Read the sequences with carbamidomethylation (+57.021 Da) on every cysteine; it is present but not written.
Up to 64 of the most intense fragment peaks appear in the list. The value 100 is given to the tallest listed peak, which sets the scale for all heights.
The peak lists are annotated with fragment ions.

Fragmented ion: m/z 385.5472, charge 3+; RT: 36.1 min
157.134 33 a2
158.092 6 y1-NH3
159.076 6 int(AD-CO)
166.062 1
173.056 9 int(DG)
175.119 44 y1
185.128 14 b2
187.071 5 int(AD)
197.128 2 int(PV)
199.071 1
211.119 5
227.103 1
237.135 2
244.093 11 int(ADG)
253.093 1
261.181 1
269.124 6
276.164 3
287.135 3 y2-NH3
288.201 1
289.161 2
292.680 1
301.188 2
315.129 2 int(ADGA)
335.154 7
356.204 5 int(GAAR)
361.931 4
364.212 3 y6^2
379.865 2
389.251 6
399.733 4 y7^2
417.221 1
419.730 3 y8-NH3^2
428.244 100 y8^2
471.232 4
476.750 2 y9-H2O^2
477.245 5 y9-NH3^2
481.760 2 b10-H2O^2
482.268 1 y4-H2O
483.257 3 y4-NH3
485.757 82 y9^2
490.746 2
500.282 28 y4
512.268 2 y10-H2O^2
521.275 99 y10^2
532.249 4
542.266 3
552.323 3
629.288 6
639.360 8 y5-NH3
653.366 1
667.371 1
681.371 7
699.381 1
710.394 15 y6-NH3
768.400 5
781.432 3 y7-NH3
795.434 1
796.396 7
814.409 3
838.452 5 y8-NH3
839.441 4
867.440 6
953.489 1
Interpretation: LADGAARPVER - 99%
Modifications: none | Precursor mass error: -0.5 ppm | Cleavages seen: 7 of 10 | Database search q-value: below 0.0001 | Species: Ruegeria pomeroyi | Precursor neutral mass: 1153.620 Da | Residues whose order the peaks leave open: A6-R7, P8-E10

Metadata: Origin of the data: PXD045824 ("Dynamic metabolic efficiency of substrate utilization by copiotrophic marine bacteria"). The study's record names Alteromonas macleodii and Ruegeria pomeroyi DSS-3. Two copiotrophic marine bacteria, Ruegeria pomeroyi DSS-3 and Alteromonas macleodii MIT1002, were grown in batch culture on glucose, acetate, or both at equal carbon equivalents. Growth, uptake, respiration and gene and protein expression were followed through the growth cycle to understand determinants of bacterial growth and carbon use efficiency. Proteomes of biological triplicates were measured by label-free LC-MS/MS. Recorded for this sample: strain: DSS-3; material: cells; medium: acetate. The sample was digested using trypsin. Run on Orbitrap Fusion.